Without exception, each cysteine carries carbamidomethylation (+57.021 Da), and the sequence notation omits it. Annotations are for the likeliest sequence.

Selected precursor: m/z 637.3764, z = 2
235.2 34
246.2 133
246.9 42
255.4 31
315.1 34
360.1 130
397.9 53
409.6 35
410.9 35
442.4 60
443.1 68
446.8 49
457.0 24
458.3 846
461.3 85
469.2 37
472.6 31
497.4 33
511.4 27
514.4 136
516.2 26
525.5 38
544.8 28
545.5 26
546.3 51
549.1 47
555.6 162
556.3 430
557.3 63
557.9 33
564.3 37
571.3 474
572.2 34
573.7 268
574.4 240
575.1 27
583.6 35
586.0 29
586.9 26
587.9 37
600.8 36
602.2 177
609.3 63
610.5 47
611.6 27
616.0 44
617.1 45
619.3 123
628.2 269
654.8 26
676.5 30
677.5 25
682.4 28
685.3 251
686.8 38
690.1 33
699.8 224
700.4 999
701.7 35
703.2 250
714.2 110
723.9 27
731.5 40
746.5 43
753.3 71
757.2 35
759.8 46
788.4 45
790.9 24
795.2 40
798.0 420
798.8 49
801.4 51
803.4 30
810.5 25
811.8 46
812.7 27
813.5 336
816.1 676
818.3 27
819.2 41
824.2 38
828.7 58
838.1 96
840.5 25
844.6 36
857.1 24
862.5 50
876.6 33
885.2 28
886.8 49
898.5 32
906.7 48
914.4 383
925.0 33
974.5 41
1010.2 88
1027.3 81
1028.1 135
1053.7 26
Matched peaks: y(2) 246.2; b(3) 360.1; y(4) 458.3; b(4) 461.3; y(9) 2+ 514.4; b(5)-H2O 556.3; b(5)-H2O 13C 557.3; y(5) 571.3; y(5) 13C 572.2; b(5) 574.4; parent-H2O 2+ 628.2; y(6)-H2O 682.4; b(6)-H2O 685.3; y(6) 700.4; b(6) 703.2; y(7) 813.5; y(8) 914.4; y(9) 1027.3
Top hit: VFLTIELPDAR
Estimated probability: 99%
Modifications: none
Elemental formula: C59H96N14O17
Calculated monoisotopic mass: 1272.7078 Da
Error: +23.9 ppm
Residues whose order the peaks leave open: V1-F2, P8-D9, A10-R11

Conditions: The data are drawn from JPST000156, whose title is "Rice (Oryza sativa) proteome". Organism of origin: Oryza sativa. Sample details: material: undifferentiated cultured cells; extract: tryptic digest; fraction: SCX fraction 5. Proteins were subjected to digestion with trypsin. Instrument of acquisition: LTQ Orbitrap. Low-resolution MS/MS; allow 0.5 m/z on fragment masses.